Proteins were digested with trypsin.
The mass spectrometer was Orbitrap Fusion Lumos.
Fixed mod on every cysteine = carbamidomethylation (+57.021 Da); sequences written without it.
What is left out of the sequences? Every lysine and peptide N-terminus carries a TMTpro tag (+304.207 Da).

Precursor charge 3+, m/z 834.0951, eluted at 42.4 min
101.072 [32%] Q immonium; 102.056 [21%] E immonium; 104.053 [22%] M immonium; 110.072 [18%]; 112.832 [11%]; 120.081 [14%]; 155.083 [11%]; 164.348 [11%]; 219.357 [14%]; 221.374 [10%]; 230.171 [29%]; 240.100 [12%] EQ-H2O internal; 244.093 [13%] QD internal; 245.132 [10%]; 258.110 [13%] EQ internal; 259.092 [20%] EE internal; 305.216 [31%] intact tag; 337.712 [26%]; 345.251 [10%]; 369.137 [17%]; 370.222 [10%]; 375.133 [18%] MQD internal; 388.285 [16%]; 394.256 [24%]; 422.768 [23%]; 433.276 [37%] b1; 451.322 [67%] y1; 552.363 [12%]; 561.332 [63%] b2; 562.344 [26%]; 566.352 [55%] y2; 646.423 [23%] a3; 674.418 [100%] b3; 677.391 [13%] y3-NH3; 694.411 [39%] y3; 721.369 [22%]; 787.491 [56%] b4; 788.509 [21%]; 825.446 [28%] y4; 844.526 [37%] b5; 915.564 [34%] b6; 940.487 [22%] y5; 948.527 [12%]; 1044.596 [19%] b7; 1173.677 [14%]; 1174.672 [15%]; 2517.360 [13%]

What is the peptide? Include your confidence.
QQLLGAEEQMQDMQDK - 0.99